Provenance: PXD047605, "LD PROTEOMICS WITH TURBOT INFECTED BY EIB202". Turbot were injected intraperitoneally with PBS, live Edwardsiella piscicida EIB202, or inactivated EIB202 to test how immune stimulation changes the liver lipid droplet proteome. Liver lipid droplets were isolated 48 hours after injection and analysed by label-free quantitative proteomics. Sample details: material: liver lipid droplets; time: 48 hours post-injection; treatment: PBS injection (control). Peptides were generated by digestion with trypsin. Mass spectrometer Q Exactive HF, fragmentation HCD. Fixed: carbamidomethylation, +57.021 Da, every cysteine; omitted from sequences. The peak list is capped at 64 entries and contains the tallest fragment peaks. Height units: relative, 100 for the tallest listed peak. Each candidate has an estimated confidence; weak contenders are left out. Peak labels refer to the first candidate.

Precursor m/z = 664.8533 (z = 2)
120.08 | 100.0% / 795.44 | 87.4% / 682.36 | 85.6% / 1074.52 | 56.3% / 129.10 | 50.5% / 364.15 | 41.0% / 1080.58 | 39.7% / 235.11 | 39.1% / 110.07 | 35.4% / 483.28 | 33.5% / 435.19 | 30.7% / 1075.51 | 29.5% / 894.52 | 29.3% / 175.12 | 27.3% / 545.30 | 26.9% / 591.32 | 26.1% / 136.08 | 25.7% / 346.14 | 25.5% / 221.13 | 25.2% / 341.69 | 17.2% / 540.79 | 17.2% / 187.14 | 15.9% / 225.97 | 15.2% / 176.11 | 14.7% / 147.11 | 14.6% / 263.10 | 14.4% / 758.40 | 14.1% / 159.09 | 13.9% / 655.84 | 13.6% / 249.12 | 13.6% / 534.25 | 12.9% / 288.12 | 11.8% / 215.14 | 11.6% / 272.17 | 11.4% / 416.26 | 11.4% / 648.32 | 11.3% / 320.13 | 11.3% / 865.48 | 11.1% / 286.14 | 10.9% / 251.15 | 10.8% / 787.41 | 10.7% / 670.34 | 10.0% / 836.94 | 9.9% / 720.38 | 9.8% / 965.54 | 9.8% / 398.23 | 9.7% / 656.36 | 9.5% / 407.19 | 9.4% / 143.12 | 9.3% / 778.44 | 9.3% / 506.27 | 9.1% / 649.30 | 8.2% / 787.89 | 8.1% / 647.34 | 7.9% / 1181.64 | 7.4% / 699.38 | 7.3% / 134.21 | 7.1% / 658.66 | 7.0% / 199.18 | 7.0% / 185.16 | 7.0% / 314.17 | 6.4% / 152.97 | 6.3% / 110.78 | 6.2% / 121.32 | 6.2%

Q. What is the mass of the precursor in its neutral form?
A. Neutral mass: 1327.692 Da; formula: (m/z − 1.00728) × 2.

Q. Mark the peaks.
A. 175.12 -> y1, 416.26 -> y3, 545.30 -> y4, 682.36 -> y5, 341.69 -> y5++, 795.44 -> y6, 398.23 -> y6++, 894.52 -> y7, 965.54 -> y8, 483.28 -> y8++, 1080.58 -> y9, 540.79 -> y9++, 1181.64 -> y10, 591.32 -> y10++, 249.12 -> b2, 364.15 -> b3, 435.19 -> b4, 534.25 -> b5, 647.34 -> b6, 346.14 -> b3-H2O, 221.13 -> a2, 407.19 -> a4, 655.84 -> p-H2O++, 251.15 -> int(LH), 286.14 -> int(DAV), 288.12 -> int(TDA), 110.07 -> imm H, 120.08 -> imm F

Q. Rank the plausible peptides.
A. FTDAVLHEIQR
Confidence: very high

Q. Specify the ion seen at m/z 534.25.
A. The signal at m/z 534.25 is annotated b5: the first 5 residues (FTDAV), charge 1+.

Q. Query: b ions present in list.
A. b2, b3, b4, b5 and b6.

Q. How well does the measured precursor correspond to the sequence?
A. The calculated m/z is 664.8515, so the error is +2.7 ppm.

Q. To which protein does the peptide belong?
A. Cytochrome P450 2G1-like (LOC118299715, A0A8D3BF65), residues 385 to 395 (shared; other genes: 2).